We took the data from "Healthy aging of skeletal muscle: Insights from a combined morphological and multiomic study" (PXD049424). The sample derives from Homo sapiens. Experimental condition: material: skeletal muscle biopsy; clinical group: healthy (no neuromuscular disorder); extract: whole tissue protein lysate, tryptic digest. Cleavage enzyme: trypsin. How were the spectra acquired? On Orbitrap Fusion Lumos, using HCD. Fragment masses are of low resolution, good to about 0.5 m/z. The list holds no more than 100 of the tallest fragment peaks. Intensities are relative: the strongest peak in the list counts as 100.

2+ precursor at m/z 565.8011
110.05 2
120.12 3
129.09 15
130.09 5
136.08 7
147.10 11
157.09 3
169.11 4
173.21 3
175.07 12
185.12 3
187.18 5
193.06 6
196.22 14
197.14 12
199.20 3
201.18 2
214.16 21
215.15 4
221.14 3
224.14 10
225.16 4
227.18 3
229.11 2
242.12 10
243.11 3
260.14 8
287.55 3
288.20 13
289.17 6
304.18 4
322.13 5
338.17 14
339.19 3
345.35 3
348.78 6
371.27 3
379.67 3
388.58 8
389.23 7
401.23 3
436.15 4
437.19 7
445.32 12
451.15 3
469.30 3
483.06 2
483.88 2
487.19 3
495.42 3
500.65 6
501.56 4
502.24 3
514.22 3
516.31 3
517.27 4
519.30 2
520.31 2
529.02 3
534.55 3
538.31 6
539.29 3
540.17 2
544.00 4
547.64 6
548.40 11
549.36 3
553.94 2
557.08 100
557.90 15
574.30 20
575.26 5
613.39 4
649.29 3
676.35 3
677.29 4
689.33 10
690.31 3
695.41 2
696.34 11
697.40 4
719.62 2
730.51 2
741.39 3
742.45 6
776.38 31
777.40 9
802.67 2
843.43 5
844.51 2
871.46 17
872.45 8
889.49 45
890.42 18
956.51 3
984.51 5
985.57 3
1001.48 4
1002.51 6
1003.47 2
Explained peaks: 175.07 -> y1 +R | 437.19 -> y3 +VY | 574.30 -> y4 +H | 689.33 -> y5 +D | 776.38 -> y6 +S | 889.49 -> y7 +L | 445.32 -> y7^2+ | 1002.51 -> y8 +I | 242.12 -> b2 +QI | 956.51 -> b8 | 157.09 -> y1-H2O | 871.46 -> y7-H2O | 984.51 -> y8-H2O | 224.14 -> b2-H2O | 676.35 -> b6-H2O | 677.29 -> b6-NH3 | 214.16 -> a2 | 338.17 -> y2 or b3-NH3 | 557.08 -> parent-H2O^2+ | 110.05 -> H immonium | 136.08 -> Y immonium | 575.26 -> y4 isotope | 690.31 -> y5 isotope | 777.40 -> y6 isotope | 890.42 -> y7 isotope | 1003.47 -> y8 isotope
Putative IDs:
#1 QILSDHVYR, 0.99
Modifications: none
Matched intensity: 52%
Cleavages seen: 7 of 8
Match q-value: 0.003
Organism: Homo sapiens
Neutral mass: 1129.588 Da